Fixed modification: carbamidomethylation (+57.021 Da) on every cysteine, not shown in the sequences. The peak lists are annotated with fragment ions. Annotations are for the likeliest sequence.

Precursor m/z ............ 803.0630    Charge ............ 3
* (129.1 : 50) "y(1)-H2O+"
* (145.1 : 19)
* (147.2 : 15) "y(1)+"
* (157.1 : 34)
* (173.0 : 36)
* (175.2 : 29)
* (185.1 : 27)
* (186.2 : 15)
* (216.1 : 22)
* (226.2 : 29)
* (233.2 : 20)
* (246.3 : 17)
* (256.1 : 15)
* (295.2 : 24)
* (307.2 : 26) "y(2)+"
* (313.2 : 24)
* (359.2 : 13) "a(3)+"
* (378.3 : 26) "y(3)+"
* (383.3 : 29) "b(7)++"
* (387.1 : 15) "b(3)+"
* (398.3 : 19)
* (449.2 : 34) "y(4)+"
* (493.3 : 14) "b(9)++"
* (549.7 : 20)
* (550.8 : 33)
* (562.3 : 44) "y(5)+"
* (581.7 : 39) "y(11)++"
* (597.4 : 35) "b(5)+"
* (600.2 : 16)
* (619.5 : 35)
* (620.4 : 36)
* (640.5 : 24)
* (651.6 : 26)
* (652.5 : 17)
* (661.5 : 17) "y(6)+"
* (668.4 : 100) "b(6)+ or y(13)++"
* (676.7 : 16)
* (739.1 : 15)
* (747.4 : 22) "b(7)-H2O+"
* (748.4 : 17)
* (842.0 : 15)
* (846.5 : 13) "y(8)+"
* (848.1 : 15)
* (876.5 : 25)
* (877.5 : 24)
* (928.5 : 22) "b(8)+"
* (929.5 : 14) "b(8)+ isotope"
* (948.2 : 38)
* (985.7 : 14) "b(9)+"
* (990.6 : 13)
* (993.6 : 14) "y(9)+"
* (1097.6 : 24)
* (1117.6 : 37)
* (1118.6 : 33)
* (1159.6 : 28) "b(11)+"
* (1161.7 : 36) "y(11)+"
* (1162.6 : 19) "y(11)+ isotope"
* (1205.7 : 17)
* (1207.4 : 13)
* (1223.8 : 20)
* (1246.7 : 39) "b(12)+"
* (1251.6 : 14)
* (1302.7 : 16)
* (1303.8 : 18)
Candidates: {"TREPLAPYGSSSPAM[Oxidation]NAVIAACK": "very strong, 99%"}
Modifications: oxidation on M15
Theoretical neutral mass: 2406.1672 Da
Cleavages seen: 15 of 22
Protein match: Adenosylmethionine--8-amino-7-oxononanoate transaminase (MSMEG_2450, A0QV52)
Location: 394-416

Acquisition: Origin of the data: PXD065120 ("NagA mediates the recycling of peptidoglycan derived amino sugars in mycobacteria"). Sample species: Mycolicibacterium smegmatis. enzyme=trypsin. Instrument | Orbitrap Fusion. Fragment masses are of low resolution, good to about 0.5 m/z.